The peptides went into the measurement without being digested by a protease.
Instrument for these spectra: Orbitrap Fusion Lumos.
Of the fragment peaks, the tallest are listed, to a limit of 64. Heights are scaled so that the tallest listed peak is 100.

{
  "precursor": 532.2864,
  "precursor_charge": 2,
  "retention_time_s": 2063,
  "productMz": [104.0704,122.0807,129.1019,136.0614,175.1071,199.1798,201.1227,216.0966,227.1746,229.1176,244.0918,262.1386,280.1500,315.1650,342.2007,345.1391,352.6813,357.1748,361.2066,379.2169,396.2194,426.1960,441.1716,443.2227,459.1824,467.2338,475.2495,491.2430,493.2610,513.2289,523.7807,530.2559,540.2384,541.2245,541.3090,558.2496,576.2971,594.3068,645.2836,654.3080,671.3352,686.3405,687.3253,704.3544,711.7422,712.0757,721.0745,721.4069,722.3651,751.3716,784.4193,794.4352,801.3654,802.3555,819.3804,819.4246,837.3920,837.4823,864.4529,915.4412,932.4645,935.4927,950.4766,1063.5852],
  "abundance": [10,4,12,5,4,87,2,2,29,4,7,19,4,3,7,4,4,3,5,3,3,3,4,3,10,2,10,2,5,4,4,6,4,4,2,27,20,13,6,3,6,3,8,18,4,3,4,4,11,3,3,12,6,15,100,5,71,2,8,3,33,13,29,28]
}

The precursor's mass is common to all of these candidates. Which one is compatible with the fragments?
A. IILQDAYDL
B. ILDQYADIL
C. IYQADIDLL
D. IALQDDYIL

B fits best. Series b and y, matched ions: 4 for A, 9 for B, 4 for C and 3 for D.

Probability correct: 99%
Annotated peaks: 819.38 [b7]; 199.18 [a2]; 837.39 [y7]; 932.46 [b8]; 950.48 [y8]; 227.17 [b2]; 576.30 [y5-H2O]; 704.35 [b6]; 802.36 [b7-NH3]; 594.31 [y5]; 722.37 [y6]; 687.33 [b6-NH3]; 244.09 [DQ internal]; 342.20 [b3]; 801.37 [b7-H2O]; 229.12 [LD internal]; 357.17 [LDQ internal]; 915.44 [b8-NH3]; 686.34 [b6-H2O]; 216.10 [DQ-CO internal]; 201.12 [LD-CO internal]